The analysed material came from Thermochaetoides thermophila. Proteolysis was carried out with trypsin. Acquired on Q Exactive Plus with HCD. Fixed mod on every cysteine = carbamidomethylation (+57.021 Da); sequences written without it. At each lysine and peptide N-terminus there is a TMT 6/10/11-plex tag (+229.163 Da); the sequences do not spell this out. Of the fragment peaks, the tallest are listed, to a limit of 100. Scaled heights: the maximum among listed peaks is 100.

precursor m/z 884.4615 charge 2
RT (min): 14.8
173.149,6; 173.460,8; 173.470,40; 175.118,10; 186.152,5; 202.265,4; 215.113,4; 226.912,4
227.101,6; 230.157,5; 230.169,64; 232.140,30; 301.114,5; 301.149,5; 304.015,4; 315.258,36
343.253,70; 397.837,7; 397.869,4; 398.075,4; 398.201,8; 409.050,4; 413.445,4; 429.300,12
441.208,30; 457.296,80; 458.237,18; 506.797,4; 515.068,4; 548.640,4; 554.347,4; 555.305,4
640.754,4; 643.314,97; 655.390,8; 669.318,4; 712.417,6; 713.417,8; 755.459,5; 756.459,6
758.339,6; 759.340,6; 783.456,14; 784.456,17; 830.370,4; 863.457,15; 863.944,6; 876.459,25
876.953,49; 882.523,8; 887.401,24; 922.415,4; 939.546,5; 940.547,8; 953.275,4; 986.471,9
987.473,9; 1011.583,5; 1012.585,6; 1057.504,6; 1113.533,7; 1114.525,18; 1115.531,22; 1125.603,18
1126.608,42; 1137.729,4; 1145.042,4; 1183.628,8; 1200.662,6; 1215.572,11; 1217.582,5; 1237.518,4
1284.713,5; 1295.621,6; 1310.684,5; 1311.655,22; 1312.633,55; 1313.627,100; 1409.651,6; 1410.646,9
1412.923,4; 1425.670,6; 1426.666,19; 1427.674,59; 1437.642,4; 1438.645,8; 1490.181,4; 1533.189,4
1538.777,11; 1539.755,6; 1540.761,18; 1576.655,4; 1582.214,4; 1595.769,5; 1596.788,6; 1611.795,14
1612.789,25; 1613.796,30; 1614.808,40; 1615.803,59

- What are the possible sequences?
  LNPTGAVGADGQPEGR, 0.99

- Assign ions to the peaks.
  175.118 [y1], 215.113 [y2-NH3], 230.169 [cleaved tag], 232.140 [y2], 301.114 [internal DGQ], 315.258 [a1], 343.253 [b1], 429.300 [a2], 441.208 [y4-NH3], 457.296 [b2], 458.237 [y4], 554.347 [b3], 643.314 [y6], 655.390 [b4], 712.417 [b5], 755.459 [a6], 758.339 [y7], 783.456 [b6], 882.523 [b7], 939.546 [b8], 1113.533 [y12], 1125.603 [b10], 1310.684 [b12], 1425.670 [y15]

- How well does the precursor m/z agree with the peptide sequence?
  The computed m/z is 884.4630; the error is therefore -1.7 ppm.

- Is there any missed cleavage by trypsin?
  The peptide contains none.

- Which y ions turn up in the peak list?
  y1, y2, y4, y6, y7, y12 and y15.